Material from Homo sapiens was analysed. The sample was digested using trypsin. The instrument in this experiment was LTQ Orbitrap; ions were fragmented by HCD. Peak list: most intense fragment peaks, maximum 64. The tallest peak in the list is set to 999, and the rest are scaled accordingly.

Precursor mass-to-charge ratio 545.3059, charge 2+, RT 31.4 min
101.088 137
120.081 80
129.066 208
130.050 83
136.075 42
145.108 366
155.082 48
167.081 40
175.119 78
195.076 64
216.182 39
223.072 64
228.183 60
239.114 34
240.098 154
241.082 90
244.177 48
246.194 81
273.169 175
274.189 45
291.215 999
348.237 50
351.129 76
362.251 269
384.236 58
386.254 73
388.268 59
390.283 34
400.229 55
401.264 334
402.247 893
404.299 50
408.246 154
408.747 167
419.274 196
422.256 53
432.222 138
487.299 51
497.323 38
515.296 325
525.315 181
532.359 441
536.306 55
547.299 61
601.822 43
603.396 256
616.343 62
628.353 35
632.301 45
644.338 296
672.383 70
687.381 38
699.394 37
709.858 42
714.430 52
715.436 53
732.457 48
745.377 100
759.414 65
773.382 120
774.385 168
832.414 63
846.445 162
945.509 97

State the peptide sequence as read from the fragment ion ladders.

Precursor neutral mass is 1088.597 Da (m/z 545.3059, charge state 2+).

The y series is read from the C-terminus and starts from water plus a proton (19.018):
y1 291.215: +272.197 = K(+144.10)
y2 362.251: +71.036 = A
y3 525.315: +163.064 = Y
y4 672.383: +147.068 = F
y5 759.414: +87.031 = S
y6 846.445: +87.031 = S
Difference between MH+ and the last y ion: 243.16 = V with the terminal +144.10

Result: [iTRAQ4plex]-VSSFYAK[iTRAQ4plex], 1088.611 Da (calculated).

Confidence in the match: probable
Fragment ions:
120.081,imm F
136.075,imm Y
145.108,cleaved tag
216.182,a1
244.177,b1
274.189,y1-NH3
291.215,y1
362.251,y2
400.229,b3-H2O
525.315,y3
536.306,p-H2O++
547.299,b4-H2O
672.383,y4
759.414,y5
846.445,y6